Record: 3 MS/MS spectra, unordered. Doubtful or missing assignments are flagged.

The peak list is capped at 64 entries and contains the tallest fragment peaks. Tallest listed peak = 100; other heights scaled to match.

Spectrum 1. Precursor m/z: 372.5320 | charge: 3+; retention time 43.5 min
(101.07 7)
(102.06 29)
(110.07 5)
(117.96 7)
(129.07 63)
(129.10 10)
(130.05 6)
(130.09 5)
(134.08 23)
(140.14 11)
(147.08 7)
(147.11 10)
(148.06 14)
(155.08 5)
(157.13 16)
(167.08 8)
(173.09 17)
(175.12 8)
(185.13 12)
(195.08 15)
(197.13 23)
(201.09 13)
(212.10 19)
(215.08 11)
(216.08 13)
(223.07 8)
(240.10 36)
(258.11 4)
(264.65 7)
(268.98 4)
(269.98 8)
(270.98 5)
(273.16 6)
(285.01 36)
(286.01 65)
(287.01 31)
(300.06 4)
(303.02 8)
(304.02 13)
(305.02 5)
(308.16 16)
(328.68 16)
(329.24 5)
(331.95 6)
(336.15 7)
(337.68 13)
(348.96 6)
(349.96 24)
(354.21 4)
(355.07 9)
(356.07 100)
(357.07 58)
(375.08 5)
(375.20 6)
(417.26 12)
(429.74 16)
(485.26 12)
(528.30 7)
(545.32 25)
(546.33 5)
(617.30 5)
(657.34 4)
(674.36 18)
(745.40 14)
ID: EQLAEQNRK
ID confidence: 99%
Lower-ranked matches: none found
Mods: none
Matched intensity: 25%
Observed mass: 1114.574 Da
Fragment matches:
(101.07 7) [Imm-Q]
(102.06 29) [a1]
(110.07 5) [unknown]
(117.96 7) [unknown]
(129.07 63) [unknown]
(129.10 10) [y1-H2O]
(130.05 6) [unknown]
(130.09 5) [y1-NH3]
(134.08 23) [unknown]
(140.14 11) [unknown]
(147.08 7) [unknown]
(147.11 10) [y1]
(148.06 14) [unknown]
(155.08 5) [unknown]
(157.13 16) [unknown]
(167.08 8) [unknown]
(173.09 17) [unknown]
(175.12 8) [unknown]
(185.13 12) [unknown]
(195.08 15) [unknown]
(197.13 23) [unknown]
(201.09 13) [unknown]
(212.10 19) [unknown]
(215.08 11) [unknown]
(216.08 13) [unknown]
(223.07 8) [unknown]
(240.10 36) [b2-H2O]
(258.11 4) [b2]
(264.65 7) [y4-NH3^2]
(268.98 4) [unknown]
(269.98 8) [unknown]
(270.98 5) [unknown]
(273.16 6) [y4^2]
(285.01 36) [unknown]
(286.01 65) [unknown]
(287.01 31) [unknown]
(300.06 4) [unknown]
(303.02 8) [unknown]
(304.02 13) [unknown]
(305.02 5) [unknown]
(308.16 16) [unknown]
(328.68 16) [y5-H2O^2]
(329.24 5) [unknown]
(331.95 6) [unknown]
(336.15 7) [unknown]
(337.68 13) [y5^2]
(348.96 6) [unknown]
(349.96 24) [unknown]
(354.21 4) [unknown]
(355.07 9) [unknown]
(356.07 100) [unknown]
(357.07 58) [unknown]
(375.08 5) [unknown]
(375.20 6) [unknown]
(417.26 12) [y3]
(429.74 16) [y7^2]
(485.26 12) [y8-NH3^2]
(528.30 7) [y4-NH3]
(545.32 25) [y4]
(546.33 5) [unknown]
(617.30 5) [unknown]
(657.34 4) [y5-NH3]
(674.36 18) [y5]
(745.40 14) [y6]

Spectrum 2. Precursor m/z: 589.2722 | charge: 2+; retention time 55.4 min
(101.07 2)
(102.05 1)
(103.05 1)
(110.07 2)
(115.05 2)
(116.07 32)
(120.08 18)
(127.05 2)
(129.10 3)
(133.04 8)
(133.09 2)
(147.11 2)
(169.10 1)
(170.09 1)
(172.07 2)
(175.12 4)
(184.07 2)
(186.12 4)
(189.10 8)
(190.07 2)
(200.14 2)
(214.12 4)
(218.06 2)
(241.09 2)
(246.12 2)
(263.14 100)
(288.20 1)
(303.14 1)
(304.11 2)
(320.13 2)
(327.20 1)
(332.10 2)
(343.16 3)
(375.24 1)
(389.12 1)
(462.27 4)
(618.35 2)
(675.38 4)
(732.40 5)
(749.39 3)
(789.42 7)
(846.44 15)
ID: GGGC(cam)GGGGGVSSLR
ID confidence: 99%
Lower-ranked matches: none found
Mods: carbamidomethylation on C4
Matched intensity: 23%
Observed mass: 1176.530 Da
Fragment matches:
(101.07 2) [unknown]
(102.05 1) [unknown]
(103.05 1) [unknown]
(110.07 2) [unknown]
(115.05 2) [b2]
(116.07 32) [unknown]
(120.08 18) [unknown]
(127.05 2) [unknown]
(129.10 3) [unknown]
(133.04 8) [Imm-C(cam)]
(133.09 2) [unknown]
(147.11 2) [unknown]
(169.10 1) [unknown]
(170.09 1) [unknown]
(172.07 2) [b3]
(175.12 4) [y1]
(184.07 2) [unknown]
(186.12 4) [unknown]
(189.10 8) [unknown]
(190.07 2) [unknown]
(200.14 2) [unknown]
(214.12 4) [unknown]
(218.06 2) [unknown]
(241.09 2) [unknown]
(246.12 2) [unknown]
(263.14 100) [unknown]
(288.20 1) [y2]
(303.14 1) [unknown]
(304.11 2) [a4]
(320.13 2) [unknown]
(327.20 1) [unknown]
(332.10 2) [b4]
(343.16 3) [unknown]
(375.24 1) [y3]
(389.12 1) [b5]
(462.27 4) [y4]
(618.35 2) [y6]
(675.38 4) [y7]
(732.40 5) [y8]
(749.39 3) [unknown]
(789.42 7) [y9]
(846.44 15) [y10]

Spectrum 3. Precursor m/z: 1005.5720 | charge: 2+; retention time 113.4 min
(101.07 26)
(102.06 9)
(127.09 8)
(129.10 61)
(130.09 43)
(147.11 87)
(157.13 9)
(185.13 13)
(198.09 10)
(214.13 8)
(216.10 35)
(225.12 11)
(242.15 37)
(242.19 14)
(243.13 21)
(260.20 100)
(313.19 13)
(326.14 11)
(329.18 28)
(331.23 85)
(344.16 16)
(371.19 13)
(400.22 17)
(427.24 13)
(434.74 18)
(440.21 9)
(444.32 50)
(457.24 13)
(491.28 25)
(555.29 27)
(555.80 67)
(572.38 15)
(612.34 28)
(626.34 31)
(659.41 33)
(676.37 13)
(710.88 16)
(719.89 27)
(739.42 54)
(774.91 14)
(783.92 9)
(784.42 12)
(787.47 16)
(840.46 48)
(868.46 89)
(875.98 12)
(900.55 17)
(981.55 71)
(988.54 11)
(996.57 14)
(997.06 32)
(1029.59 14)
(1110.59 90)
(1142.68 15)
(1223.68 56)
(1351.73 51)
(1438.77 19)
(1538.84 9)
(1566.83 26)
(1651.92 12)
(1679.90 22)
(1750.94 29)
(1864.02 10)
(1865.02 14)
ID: (cam)-RNVQALEIELQSQLALK
ID confidence: 65%
Lower-ranked matches: something unlisted (35%)
Observed mass: 2009.129 Da
Fragment matches:
(101.07 26) [Imm-Q]
(102.06 9) [Imm-E]
(127.09 8) [unknown]
(129.10 61) [y1-H2O]
(130.09 43) [y1-NH3]
(147.11 87) [y1]
(157.13 9) [internal-AL-CO]
(185.13 13) [internal-AL]
(198.09 10) [internal-QS-H2O]
(214.13 8) [b1]
(216.10 35) [internal-QS]
(225.12 11) [internal-LE-H2O]
(242.15 37) [internal-LQ]
(242.19 14) [y2-H2O]
(243.13 21) [internal-LE]
(260.20 100) [y2]
(313.19 13) [internal-QAL]
(326.14 11) [internal-QSQ-H2O]
(329.18 28) [internal-LQS]
(331.23 85) [y3]
(344.16 16) [internal-QSQ]
(371.19 13) [internal-ELQ]
(400.22 17) [internal-SQLA]
(427.24 13) [b3]
(434.74 18) [unknown]
(440.21 9) [unknown]
(444.32 50) [y4]
(457.24 13) [internal-LQSQ]
(491.28 25) [b8^2]
(555.29 27) [b4]
(555.80 67) [b9^2]
(572.38 15) [y5]
(612.34 28) [b10^2]
(626.34 31) [b5]
(659.41 33) [y6]
(676.37 13) [b11^2]
(710.88 16) [b12-H2O^2]
(719.89 27) [b12^2]
(739.42 54) [b6]
(774.91 14) [b13-H2O^2]
(783.92 9) [b13^2]
(784.42 12) [b13^2 M+1]
(787.47 16) [y7]
(840.46 48) [b14^2]
(868.46 89) [b7]
(875.98 12) [b15^2]
(900.55 17) [y8]
(981.55 71) [b8]
(988.54 11) [unknown]
(996.57 14) [p-H2O^2]
(997.06 32) [p-NH3^2]
(1029.59 14) [y9]
(1110.59 90) [b9]
(1142.68 15) [y10]
(1223.68 56) [b10]
(1351.73 51) [b11]
(1438.77 19) [b12]
(1538.84 9) [a13]
(1566.83 26) [b13]
(1651.92 12) [a14]
(1679.90 22) [b14]
(1750.94 29) [b15]
(1864.02 10) [b16]
(1865.02 14) [b16 M+1]

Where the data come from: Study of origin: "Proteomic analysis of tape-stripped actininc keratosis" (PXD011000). The material is from Homo sapiens. The digest was prepared with trypsin. Measured on Q Exactive (HCD).